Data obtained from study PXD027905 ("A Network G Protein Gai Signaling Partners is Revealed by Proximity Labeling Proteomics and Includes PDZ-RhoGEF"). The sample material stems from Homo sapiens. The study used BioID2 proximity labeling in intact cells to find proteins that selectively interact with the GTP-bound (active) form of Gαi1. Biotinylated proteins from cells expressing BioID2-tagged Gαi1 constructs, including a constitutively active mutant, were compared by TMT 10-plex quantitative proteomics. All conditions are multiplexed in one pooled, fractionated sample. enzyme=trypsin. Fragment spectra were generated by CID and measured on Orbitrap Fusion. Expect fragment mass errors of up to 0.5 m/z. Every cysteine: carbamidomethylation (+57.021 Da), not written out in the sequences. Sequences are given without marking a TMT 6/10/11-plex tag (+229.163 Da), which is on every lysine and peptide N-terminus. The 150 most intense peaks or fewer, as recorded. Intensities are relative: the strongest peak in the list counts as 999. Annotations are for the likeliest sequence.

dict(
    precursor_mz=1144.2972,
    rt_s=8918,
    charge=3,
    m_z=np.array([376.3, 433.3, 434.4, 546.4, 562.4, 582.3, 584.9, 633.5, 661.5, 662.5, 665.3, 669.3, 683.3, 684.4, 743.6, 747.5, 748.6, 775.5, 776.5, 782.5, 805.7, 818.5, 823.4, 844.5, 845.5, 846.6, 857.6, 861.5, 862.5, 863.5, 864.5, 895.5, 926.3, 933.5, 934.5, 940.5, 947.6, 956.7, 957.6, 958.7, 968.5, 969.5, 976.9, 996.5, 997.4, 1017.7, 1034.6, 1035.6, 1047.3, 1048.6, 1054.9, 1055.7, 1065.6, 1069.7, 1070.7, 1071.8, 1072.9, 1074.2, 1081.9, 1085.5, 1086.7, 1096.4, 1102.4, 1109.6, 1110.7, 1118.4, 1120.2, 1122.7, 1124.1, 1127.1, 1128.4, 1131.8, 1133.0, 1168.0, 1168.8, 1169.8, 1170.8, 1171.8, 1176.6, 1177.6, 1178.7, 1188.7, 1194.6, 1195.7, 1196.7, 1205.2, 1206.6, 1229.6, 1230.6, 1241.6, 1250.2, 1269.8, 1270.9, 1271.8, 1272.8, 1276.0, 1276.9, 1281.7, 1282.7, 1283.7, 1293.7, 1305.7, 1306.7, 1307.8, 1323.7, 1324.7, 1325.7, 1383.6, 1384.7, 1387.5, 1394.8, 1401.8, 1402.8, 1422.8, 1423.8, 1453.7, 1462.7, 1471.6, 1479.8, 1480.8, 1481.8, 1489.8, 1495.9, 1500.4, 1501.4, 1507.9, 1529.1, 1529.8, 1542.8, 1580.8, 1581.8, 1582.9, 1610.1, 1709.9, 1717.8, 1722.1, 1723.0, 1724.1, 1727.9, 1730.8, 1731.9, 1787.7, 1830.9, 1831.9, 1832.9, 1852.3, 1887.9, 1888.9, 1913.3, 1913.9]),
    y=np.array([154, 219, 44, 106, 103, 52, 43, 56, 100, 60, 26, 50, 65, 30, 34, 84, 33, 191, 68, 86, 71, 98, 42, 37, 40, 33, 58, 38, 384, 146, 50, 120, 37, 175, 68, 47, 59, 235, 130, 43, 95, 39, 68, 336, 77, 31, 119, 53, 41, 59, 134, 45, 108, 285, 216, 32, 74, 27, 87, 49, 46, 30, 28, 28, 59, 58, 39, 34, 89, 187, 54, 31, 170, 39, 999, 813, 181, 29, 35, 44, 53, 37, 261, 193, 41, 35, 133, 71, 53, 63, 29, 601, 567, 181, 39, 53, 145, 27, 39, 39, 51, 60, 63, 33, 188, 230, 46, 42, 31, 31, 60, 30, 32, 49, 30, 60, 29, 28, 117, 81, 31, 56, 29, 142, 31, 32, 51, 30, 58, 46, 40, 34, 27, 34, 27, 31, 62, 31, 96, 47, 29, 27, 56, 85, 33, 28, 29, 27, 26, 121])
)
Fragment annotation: 376.3 [y1 +K], 433.3 [y2 +G], 546.4 [y3 +L], 661.5 [y4 +D], 775.5 [y5 +N], 862.5 [y6 +S], 933.5 [y7 +A], 1034.6 [y8 +T], 1194.6 [y9 +C], 1323.7 [y10 +E], 1422.8 [y11 +V], 1479.8 [y12 +G], 1580.8 [y13 +T], 1709.9 [y14 +E], 968.5 [y16^2 +LL], 1081.9 [y18^2 +PE], 743.6 [b5], 857.6 [b6 +N], 956.7 [b7 +V], 1069.7 [b8 +L], 1168.8 [b9 +V], 1269.8 [b10 +T], 1722.1 [b14], 1054.9 [b18^2], 844.5 [y6-H2O], 845.5 [y6-NH3], 1176.6 [y9-H2O], 1177.6 [y9-NH3], 1305.7 [y10-H2O], 1462.7 [y12-NH3], 996.5 [b17-H2O^2], 434.4 [y2 13C], 776.5 [y5 13C], 863.5 [y6 13C], 934.5 [y7 13C], 957.6 [b7 13C], 1035.6 [y8 13C], 1070.7 [b8 13C], 1169.8 [b9 13C], 1195.7 [y9 13C], 1270.9 [b10 13C], 1423.8 [y11 13C], 1480.8 [y12 13C], 1581.8 [y13 13C]
Sequence: VLSTLNVLVTPELLETGVECTASNDLGK
P(correct): 99%
Elemental formula: C144[13C]8H258N34[15N]2O50S | Calculated monoisotopic mass: 3429.8682 Da | Precursor mass error: +0.4 ppm | Share of listed intensity explained: 56% | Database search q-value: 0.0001 | Neutral mass: 3429.870 Da | Order taken from the database: V1-L5, P11-E12